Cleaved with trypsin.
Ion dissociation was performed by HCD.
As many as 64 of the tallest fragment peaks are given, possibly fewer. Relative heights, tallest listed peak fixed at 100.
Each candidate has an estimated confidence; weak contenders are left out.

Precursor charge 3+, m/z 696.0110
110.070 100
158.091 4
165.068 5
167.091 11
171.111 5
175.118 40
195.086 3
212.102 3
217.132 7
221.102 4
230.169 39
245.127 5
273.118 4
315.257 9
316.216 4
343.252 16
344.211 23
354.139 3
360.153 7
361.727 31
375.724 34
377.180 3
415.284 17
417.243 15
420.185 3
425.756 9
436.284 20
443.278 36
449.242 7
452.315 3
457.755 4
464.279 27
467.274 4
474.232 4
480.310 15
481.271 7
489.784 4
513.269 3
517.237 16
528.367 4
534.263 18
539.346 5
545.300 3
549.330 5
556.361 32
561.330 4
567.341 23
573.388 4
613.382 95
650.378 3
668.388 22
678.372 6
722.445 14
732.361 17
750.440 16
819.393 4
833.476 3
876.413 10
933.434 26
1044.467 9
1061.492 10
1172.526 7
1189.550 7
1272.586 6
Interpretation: [TMT6plex]-NVLGHM[Oxidation]QQGGSPTPFDR (99%)
Modified residues: a TMT 6/10/11-plex tag on the N-terminus and oxidation on M6
Calculated monoisotopic mass: 2085.0265 Da
Matched intensity: 71%
Cleavages seen: 13 of 16
Measured neutral mass: 2085.011 Da
Stretches of unproven order: P12-T13, P14-D16
Peak annotations:
ion	m/z
y1 +R	175.118
y4 +PFD	534.263
y6 +PT	732.361
y7 +S	819.393
y8 +G	876.413
y9 +G	933.434
y10 +Q	1061.492
y11 +Q	1189.550
b1 +[TMT6plex]-N	344.211
b2 +V	443.278
b3 +L	556.361
b4 +G	613.382
b5 +H	750.440
b5++	375.724
b6++ +M[Oxidation]	449.242
b7++ +Q	513.269
y1-NH3	158.091
y2-NH3	273.118
y3-NH3	420.185
y4-NH3	517.237
y10-NH3	1044.467
y11-NH3	1172.526
y12-CH4SO	1272.586
b6-CH4SO	833.476
a1	316.216
a2	415.284
a3	528.367
a5	722.445
int. GH-CO	167.091
int. LG	171.111
int. GH	195.086
int. PF-CO	217.132
int. PF	245.127
int. PFD	360.153
Imm-H	110.070
intact tag	230.169